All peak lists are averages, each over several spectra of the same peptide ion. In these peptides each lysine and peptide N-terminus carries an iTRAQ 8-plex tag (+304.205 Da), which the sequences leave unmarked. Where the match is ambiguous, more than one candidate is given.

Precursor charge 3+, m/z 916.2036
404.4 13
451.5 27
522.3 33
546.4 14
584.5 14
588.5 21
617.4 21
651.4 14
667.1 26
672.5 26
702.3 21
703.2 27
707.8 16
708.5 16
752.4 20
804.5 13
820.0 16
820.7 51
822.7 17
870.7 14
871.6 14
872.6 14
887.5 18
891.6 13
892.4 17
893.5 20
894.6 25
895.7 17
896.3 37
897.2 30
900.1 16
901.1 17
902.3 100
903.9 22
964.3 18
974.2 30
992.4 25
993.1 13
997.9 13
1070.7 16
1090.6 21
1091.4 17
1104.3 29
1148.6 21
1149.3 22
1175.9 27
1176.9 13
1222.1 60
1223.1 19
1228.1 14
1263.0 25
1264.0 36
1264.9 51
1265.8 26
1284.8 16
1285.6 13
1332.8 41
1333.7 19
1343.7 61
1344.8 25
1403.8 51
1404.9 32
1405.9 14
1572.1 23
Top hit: VFVGLPTTGGVAPAPAIAATEAK [secure, 99%]
Mods: only the fixed ones; Molecular formula: C112[13C]14H208N30[15N]2O35; Monoisotopic mass: 2745.5890 Da; Share of listed intensity explained: 42%; Backbone bonds with an ion: 11 of 22; Protein: Mitochondrial phosphate carrier protein 3, mitochondrial (MPT3, Q9FMU6); Taxon: Arabidopsis thaliana
Peak labels: 404.4 = b1, 451.5 = y1, 522.3 = y2, 588.5 = y9++, 651.4 = y3, 667.1 = b11++, 672.5 = y11++, 702.3 = b12++, 752.4 = y4, 820.7 = b5, 870.7 = b16++, 894.6 = y6, 895.7 = y6 13C, 964.3 = y18++, 1104.3 = b21-H2O++, 1148.6 = b22++ or a9, 1175.9 = y9, 1332.8 = b11, 1333.7 = b11 13C, 1343.7 = y11, 1344.8 = y11 13C, 1403.8 = b12, 1404.9 = b12 13C, 1572.1 = b14

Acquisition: Sample from Arabidopsis thaliana. The fragmentation method was CID. Fragment tolerance: 0.5 m/z.